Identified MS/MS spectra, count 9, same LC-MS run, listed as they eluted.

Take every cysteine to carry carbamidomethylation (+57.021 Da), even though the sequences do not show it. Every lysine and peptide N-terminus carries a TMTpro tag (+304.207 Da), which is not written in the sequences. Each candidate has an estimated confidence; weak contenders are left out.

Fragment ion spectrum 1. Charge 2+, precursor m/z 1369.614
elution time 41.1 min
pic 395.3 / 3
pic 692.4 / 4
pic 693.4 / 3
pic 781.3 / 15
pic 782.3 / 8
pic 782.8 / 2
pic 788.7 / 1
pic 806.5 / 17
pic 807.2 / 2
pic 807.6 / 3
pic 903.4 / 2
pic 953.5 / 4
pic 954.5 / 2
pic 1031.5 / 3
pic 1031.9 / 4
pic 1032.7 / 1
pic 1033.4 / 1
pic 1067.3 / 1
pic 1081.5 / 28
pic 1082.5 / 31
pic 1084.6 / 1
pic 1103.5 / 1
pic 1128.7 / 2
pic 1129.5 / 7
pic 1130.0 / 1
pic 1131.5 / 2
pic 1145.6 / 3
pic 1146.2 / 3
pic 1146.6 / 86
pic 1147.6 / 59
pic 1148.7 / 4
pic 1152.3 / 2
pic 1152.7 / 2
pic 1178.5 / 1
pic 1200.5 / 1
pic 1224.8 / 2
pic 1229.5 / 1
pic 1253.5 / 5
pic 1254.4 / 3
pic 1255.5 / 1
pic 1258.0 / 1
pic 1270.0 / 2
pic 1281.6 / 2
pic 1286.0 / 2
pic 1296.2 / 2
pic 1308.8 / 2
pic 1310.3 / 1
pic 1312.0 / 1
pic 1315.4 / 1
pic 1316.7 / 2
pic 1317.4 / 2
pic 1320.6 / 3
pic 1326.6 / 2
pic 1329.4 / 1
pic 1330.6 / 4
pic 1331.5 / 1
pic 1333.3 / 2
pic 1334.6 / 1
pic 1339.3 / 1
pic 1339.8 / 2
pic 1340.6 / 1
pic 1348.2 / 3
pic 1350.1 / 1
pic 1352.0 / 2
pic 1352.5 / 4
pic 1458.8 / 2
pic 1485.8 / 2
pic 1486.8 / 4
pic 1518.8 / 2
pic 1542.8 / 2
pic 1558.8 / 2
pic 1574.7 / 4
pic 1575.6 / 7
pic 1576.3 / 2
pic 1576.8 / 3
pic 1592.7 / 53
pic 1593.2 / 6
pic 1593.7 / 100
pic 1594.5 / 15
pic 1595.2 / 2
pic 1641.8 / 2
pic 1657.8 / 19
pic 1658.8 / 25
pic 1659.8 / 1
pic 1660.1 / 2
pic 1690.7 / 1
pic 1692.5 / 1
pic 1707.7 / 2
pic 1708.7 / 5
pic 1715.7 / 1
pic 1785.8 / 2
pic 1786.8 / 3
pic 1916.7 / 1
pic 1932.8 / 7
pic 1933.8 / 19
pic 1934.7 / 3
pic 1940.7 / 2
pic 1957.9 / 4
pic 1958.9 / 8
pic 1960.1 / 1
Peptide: GTTQNPQDPNQGDGAGDAEADYGR [0.90]
Assigned peaks: [(1146.6, "b8+"), (1147.6, "b8+ iso1"), (1592.7, "y16+"), (1081.5, "y11+"), (1658.8, "b13+ iso1"), (1657.8, "b13+"), (806.5, "b5+"), (781.3, "y7+"), (782.3, "y7+ iso1"), (1932.8, "y19+"), (1575.6, "y16-NH3+"), (1129.5, "b8-NH3+"), (1253.5, "y13+"), (1957.9, "b17+"), (1574.7, "y16-H2O+"), (953.5, "y9+"), (692.4, "b4+"), (1031.5, "b7+"), (1254.4, "y13+ iso1"), (1786.8, "b15+ iso1"), (395.3, "y3+"), (1785.8, "b15+"), (1707.7, "y17+"), (954.5, "y9+ iso1")]

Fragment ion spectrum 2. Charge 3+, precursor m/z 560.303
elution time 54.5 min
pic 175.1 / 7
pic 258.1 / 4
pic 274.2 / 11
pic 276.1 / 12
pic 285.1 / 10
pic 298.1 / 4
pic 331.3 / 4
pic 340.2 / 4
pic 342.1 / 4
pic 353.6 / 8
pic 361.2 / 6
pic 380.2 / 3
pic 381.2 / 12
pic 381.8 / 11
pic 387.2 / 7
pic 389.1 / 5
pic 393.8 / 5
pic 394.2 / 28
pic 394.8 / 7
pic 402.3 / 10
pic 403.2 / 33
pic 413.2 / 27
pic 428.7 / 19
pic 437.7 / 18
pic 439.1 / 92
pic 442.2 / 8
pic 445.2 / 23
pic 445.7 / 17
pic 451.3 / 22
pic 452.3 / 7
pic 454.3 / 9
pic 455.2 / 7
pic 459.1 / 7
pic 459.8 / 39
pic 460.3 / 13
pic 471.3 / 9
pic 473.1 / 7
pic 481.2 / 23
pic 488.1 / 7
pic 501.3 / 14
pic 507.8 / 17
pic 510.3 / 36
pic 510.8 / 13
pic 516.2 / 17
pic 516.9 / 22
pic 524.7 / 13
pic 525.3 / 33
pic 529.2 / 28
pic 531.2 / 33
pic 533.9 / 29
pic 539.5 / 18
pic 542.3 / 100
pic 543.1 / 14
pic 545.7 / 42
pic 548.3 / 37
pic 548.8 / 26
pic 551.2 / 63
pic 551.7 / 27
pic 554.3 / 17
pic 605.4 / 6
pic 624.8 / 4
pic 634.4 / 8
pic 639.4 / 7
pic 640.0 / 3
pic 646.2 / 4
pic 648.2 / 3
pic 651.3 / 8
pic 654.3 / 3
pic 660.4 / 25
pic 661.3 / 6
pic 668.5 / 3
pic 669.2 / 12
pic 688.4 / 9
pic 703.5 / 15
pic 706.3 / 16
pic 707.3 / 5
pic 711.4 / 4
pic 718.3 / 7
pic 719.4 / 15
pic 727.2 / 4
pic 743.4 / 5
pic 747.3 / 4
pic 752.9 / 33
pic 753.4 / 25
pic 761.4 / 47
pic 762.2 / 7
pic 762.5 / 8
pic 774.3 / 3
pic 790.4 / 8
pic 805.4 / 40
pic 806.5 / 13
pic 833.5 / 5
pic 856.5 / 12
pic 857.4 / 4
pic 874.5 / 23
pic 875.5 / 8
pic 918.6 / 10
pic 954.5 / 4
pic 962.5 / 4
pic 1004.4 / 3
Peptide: QGDTVLTEEQVR [0.99]
Assigned peaks: [(761.4, "y6+"), (805.4, "b5+"), (459.8, "b6++"), (510.3, "b7++"), (403.2, "b5++"), (531.2, "y4+"), (752.9, "b11++"), (660.4, "y5+"), (874.5, "y7+"), (437.7, "y7++"), (554.3, "p-H2O+++"), (706.3, "b4+"), (703.5, "b10++"), (501.3, "b7-H2O++"), (806.5, "b5+ iso1"), (381.2, "y6++"), (856.5, "y7-H2O+"), (274.2, "y2+"), (918.6, "b6+"), (402.3, "y3+"), (688.4, "b4-H2O+"), (875.5, "y7+ iso1"), (762.2, "y6+ iso1"), (175.1, "y1+"), (639.4, "b9++"), (605.4, "b3+"), (661.3, "y5+ iso1"), (707.3, "b4+ iso1"), (857.4, "y7-H2O+ iso1")]

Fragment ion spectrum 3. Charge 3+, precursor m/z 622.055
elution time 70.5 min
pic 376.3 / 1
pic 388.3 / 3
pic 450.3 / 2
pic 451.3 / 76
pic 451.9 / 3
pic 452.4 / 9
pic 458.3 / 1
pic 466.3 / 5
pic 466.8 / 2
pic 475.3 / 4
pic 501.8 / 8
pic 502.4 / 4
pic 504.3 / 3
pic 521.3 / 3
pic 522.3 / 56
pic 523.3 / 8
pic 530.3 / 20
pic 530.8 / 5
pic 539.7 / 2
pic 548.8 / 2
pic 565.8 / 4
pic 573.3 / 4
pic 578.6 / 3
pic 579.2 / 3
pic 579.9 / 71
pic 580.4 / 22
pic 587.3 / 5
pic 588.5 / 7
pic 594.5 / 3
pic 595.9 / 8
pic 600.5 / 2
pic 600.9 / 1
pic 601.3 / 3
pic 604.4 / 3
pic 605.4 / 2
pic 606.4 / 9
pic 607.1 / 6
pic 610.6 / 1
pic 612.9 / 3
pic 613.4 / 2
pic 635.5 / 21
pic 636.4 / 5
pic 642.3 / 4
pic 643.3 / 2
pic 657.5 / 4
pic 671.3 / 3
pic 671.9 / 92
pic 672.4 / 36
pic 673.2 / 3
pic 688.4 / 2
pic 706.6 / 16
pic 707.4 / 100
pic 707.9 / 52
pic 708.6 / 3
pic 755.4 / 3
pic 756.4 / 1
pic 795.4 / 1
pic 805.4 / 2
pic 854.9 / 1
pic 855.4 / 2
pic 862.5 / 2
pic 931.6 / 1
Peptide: AVISGAGAAGVAIAK [0.99]
Assigned peaks: [(707.4, "b14++"), (671.9, "b13++"), (451.3, "y1+"), (579.9, "b11++"), (522.3, "y2+"), (635.5, "y3+"), (530.3, "b10++"), (706.6, "y4+"), (606.4, "b12-H2O++"), (501.8, "b9++"), (523.3, "y2+ iso1"), (588.5, "b3+"), (636.4, "y3+ iso1"), (466.3, "b8++"), (475.3, "b2+"), (504.3, "y2-H2O+"), (931.6, "b8+")]

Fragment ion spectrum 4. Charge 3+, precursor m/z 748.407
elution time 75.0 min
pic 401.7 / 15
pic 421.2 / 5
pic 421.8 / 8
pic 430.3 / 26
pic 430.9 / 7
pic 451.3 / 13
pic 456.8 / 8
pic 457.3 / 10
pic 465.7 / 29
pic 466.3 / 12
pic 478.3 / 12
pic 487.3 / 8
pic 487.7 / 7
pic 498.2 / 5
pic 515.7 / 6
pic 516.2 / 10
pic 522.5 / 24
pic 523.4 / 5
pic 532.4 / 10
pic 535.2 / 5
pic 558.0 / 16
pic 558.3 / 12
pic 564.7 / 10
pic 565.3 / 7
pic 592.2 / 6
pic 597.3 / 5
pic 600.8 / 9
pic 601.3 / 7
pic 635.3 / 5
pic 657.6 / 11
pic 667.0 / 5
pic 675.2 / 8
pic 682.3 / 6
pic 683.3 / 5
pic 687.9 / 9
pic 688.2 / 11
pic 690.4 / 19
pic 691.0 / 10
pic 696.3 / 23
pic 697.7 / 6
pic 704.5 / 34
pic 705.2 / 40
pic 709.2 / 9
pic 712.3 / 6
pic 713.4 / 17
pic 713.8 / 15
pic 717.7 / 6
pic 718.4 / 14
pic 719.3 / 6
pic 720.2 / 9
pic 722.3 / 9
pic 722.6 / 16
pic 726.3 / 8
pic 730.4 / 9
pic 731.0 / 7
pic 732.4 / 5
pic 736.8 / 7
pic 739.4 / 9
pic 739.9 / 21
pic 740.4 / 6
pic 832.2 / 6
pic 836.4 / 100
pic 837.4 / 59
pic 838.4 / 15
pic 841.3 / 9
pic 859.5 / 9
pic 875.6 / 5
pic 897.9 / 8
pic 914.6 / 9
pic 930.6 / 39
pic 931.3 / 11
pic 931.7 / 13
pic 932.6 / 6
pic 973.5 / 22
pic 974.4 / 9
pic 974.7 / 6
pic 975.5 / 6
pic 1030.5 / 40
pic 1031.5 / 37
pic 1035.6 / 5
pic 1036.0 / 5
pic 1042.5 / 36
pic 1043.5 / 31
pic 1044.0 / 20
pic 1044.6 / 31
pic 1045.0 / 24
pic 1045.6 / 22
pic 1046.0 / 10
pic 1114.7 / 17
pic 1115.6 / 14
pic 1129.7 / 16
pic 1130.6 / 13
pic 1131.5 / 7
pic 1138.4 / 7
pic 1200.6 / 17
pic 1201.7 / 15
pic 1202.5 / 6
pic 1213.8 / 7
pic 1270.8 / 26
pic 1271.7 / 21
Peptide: LNVNGGAIAVGHPFGMTGAR [0.99]
Assigned peaks: [(836.4, "y8+"), (837.4, "y8+ iso1"), (1030.5, "y10+"), (930.6, "b7+"), (704.5, "b12++"), (1270.8, "b11+"), (973.5, "y9+"), (1271.7, "b11+ iso1"), (1200.6, "y12+"), (1114.7, "b9+"), (1129.7, "y11+"), (1201.7, "y12+ iso1"), (1115.6, "b9+ iso1"), (1130.6, "y11+ iso1"), (657.6, "y13++"), (532.4, "b2+"), (600.8, "y12++"), (859.5, "b6+"), (739.4, "y7+"), (974.4, "y9+ iso1"), (487.3, "y9++"), (1213.8, "b10+")]

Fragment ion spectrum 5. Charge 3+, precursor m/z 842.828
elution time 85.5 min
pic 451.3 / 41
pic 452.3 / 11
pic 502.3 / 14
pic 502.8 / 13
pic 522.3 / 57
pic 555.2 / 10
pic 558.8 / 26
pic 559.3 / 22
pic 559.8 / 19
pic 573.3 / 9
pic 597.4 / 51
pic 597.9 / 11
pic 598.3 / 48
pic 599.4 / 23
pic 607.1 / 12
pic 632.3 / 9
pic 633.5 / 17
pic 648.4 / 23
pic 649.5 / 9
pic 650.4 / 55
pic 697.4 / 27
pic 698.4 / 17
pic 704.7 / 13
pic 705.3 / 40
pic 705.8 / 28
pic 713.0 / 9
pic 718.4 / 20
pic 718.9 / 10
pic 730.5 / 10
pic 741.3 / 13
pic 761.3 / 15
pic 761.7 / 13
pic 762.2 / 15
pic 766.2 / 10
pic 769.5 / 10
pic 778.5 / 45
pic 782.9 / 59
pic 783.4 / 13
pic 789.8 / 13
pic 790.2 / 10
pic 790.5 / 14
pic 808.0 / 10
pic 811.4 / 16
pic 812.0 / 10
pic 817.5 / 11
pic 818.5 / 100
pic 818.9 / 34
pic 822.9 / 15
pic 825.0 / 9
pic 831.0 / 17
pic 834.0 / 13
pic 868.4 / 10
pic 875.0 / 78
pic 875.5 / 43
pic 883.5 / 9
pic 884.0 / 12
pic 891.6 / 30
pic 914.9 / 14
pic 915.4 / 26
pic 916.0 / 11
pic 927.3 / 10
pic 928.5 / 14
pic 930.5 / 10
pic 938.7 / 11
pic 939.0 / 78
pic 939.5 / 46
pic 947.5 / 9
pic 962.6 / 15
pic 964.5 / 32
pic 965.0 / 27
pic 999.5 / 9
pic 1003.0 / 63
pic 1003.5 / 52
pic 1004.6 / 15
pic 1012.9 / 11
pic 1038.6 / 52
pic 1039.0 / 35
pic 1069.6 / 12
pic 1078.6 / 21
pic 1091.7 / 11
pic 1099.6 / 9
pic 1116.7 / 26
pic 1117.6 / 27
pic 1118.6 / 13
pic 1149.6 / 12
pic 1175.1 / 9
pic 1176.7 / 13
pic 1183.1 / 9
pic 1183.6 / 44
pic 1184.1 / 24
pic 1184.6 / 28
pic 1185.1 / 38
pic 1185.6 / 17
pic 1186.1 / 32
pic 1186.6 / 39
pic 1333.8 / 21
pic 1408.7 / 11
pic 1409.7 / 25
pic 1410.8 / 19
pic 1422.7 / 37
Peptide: NKLNDLEEALQQAK [0.99]
Assigned peaks: [(818.5, "b9++"), (875.0, "b10++"), (939.0, "b11++"), (1003.0, "b12++"), (782.9, "b8++"), (522.3, "y2+"), (650.4, "y3+"), (1038.6, "b13++"), (597.4, "b5++"), (778.5, "y4+"), (451.3, "y1+"), (891.6, "y5+"), (1333.8, "y9+"), (718.4, "b7++"), (962.6, "y6+"), (1176.7, "b5-NH3+"), (452.3, "y1+ iso1"), (1091.7, "y7+")]

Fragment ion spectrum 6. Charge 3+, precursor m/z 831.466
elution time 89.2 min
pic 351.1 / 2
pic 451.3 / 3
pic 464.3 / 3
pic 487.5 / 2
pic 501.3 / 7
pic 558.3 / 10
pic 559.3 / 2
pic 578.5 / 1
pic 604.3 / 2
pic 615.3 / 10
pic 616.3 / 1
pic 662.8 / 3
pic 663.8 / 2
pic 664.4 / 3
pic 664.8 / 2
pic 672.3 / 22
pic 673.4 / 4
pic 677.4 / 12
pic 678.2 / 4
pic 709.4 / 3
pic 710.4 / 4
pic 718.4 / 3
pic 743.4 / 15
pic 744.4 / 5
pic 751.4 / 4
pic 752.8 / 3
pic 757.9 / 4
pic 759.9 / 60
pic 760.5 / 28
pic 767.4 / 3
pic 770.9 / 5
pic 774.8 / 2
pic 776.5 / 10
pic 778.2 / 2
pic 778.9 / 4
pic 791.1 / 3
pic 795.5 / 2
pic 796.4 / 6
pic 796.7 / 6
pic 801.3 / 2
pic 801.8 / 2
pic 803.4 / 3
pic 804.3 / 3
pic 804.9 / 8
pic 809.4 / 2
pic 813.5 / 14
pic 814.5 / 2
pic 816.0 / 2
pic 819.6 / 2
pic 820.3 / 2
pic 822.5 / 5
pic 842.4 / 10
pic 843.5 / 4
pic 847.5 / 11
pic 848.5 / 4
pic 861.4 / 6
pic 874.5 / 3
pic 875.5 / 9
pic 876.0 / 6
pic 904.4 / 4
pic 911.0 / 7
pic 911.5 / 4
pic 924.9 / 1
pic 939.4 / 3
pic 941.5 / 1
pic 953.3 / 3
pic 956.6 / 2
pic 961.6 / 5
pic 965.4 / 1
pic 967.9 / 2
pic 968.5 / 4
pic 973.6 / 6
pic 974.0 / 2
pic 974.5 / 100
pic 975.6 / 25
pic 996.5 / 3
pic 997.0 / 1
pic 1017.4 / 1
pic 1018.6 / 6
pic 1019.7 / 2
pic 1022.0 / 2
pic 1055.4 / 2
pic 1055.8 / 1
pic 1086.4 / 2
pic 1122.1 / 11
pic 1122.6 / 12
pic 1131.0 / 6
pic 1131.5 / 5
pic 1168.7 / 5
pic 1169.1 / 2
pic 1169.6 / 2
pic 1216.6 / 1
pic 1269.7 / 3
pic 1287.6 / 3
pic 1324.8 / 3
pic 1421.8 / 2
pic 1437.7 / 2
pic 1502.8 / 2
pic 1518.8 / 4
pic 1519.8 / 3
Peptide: IADEAGLPPGVLNVVAGGGPTAGR [0.99]
Assigned peaks: [(974.5, "b7+"), (759.9, "y17++"), (975.6, "b7+ iso1"), (672.3, "y8+"), (743.4, "y9+"), (1122.1, "b22-H2O++"), (842.4, "y10+"), (776.5, "b13++"), (615.3, "y7+"), (558.3, "y6+"), (875.5, "b15++"), (501.3, "y5+"), (861.4, "b6+"), (744.4, "y9+ iso1"), (1518.8, "y17+"), (673.4, "y8+ iso1"), (996.5, "b19++"), (1519.8, "y17+ iso1"), (604.3, "b3+"), (559.3, "y6+ iso1"), (1421.8, "y16+"), (616.3, "y7+ iso1")]

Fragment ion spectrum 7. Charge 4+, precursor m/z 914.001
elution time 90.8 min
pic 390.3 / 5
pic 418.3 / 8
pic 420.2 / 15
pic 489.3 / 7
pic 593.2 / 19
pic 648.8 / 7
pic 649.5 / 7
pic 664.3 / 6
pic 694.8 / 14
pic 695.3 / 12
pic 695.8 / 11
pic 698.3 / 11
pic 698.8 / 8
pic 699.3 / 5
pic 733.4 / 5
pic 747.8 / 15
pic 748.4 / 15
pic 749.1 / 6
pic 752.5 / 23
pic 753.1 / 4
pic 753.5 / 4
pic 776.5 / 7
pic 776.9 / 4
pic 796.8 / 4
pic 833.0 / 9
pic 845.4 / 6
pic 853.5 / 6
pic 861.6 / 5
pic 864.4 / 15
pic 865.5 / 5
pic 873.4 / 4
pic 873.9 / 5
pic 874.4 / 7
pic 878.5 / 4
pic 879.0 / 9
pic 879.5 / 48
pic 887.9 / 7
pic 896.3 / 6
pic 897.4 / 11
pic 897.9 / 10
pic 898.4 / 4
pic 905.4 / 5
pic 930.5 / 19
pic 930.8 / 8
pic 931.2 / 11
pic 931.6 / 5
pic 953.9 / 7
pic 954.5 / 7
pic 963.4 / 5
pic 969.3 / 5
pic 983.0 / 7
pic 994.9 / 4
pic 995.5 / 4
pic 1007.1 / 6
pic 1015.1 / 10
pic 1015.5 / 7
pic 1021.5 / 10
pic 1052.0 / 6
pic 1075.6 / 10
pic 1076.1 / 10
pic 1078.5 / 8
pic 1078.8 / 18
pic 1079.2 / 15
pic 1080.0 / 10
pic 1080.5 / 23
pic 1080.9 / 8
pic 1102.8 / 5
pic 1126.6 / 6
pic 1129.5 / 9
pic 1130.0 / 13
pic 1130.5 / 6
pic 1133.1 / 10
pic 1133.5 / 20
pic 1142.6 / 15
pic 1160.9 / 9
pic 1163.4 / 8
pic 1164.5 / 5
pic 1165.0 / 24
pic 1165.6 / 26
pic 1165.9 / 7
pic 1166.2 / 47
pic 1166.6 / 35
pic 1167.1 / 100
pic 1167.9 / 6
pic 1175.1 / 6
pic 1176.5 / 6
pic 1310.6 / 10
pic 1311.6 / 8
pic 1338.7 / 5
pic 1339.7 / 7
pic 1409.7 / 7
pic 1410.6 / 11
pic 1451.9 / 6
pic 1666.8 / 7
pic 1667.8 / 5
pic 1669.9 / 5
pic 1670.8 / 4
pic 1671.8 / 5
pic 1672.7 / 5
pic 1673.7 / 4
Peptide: DSEIDKVVGLEIGADDYVTKPFSSR [0.99]
Assigned peaks: [(1080.5, "y17++"), (752.5, "y10++"), (1133.5, "b16++"), (930.5, "y14++ or y20+++"), (593.2, "y5+"), (1078.8, "y24+++"), (748.4, "b8++"), (864.4, "b5+"), (420.2, "b1+"), (694.8, "y9++"), (1130.0, "y18++"), (698.3, "b7++"), (897.4, "b11++"), (1076.1, "b15++"), (833.0, "b10++"), (489.3, "b2-H2O+"), (845.4, "y12++"), (1126.6, "y7+"), (865.5, "b5+ iso1"), (873.9, "y13++"), (994.9, "y15++")]

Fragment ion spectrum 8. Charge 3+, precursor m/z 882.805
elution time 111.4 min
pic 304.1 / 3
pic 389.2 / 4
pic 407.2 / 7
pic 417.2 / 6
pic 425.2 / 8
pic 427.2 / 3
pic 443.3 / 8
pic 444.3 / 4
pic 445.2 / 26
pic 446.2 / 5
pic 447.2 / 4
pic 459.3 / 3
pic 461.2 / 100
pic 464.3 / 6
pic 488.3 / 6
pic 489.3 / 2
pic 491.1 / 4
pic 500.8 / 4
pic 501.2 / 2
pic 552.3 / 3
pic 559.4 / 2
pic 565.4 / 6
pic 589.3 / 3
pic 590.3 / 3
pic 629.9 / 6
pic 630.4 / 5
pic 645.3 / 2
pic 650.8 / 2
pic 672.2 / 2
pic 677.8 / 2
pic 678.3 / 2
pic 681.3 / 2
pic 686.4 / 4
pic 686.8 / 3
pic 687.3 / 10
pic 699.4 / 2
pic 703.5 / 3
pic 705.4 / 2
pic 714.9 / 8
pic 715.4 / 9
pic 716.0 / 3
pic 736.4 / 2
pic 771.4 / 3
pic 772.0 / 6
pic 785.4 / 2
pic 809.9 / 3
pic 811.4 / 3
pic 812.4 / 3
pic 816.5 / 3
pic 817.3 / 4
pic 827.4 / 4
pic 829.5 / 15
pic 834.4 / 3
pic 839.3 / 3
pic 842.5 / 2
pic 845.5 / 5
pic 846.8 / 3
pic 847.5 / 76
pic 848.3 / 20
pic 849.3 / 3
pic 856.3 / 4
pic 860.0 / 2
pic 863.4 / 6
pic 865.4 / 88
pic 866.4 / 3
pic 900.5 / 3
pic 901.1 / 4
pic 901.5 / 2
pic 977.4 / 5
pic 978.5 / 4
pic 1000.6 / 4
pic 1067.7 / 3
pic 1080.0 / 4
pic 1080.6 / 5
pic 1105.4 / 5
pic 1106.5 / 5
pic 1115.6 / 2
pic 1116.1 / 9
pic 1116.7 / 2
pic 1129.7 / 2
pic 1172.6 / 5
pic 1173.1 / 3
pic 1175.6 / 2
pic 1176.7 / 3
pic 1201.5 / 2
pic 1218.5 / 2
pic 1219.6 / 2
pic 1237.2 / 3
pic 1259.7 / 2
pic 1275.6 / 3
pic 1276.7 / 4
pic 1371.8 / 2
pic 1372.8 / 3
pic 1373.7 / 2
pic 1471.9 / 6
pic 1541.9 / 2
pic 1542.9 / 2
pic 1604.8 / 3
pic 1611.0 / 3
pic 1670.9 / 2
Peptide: DALVLALEELGLQECEAALER [0.90]
Assigned peaks: [(714.9, "b11++"), (488.3, "y4+"), (417.2, "y3+"), (1105.4, "y9+"), (977.4, "y8+"), (1080.0, "b17++"), (491.1, "b2+"), (1000.6, "b7+"), (703.5, "b4+"), (1275.6, "y11+"), (304.1, "y2+"), (816.5, "b5+"), (771.4, "b12++"), (1541.9, "b12+"), (559.4, "y5+"), (1129.7, "b8+"), (1371.8, "b10+"), (1115.6, "b18++"), (1542.9, "b12+ iso1"), (489.3, "y4+ iso1"), (1218.5, "y10+")]

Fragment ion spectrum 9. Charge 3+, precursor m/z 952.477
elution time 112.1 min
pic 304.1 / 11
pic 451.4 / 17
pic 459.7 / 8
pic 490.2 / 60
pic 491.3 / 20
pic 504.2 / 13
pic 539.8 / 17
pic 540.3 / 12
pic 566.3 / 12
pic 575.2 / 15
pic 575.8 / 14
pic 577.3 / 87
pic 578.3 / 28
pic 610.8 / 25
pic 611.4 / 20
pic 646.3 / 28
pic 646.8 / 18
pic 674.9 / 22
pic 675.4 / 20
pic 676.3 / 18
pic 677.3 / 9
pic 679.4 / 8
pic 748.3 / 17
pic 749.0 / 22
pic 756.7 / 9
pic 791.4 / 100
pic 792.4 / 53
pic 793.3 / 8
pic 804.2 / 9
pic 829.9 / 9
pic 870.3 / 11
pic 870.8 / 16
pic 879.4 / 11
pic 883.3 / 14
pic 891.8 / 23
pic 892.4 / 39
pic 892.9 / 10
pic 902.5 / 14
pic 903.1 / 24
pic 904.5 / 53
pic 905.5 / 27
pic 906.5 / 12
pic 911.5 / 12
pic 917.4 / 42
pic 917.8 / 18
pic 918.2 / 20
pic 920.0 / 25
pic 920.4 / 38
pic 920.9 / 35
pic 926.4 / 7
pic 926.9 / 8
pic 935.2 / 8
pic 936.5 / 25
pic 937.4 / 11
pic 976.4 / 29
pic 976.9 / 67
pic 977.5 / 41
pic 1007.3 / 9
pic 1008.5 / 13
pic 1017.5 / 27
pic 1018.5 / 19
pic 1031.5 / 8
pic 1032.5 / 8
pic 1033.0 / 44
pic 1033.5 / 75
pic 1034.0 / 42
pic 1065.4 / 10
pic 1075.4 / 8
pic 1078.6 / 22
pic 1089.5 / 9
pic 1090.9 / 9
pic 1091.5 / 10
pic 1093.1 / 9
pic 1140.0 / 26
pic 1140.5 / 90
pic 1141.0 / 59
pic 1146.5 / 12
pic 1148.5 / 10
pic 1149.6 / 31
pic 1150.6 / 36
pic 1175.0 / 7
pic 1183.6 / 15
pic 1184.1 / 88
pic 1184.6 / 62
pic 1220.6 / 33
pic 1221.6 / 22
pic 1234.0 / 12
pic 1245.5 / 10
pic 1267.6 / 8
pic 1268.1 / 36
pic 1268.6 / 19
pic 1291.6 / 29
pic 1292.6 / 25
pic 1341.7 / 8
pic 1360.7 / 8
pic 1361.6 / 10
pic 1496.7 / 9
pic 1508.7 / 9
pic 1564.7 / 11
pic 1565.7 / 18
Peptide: CAEATVAAAAAGFDEVILDVSWER [0.99]
Assigned peaks: [(791.4, "y6+"), (1140.5, "b20++"), (1184.1, "b21++"), (577.3, "y4+"), (1033.5, "b18++"), (976.9, "b17++"), (490.2, "y3+"), (792.4, "y6+ iso1"), (904.5, "y7+"), (920.4, "b16++"), (1220.6, "b10+"), (1149.6, "b9+"), (1291.6, "b11+"), (578.3, "y4+ iso1"), (905.5, "y7+ iso1"), (1017.5, "y8+"), (1292.6, "b11+ iso1"), (936.5, "b6+"), (1221.6, "b10+ iso1"), (1078.6, "b8+"), (674.9, "b12++"), (491.3, "y3+ iso1"), (1018.5, "y8+ iso1"), (748.3, "b13++"), (937.4, "b6+ iso1"), (304.1, "y2+"), (1564.7, "y13+"), (870.3, "b15++"), (1245.5, "y10+"), (1267.6, "b22-H2O++"), (1360.7, "y11+")]

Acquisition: Organism: Streptomyces formicae. Conditions of this sample: material: whole-cell biomass; medium: SFM agar; time: 5 days growth. Proteins were proteolysed with trypsin. Tandem mass spectra were obtained on Orbitrap Eclipse by means of CID fragmentation. Expect fragment mass errors of up to 0.5 m/z.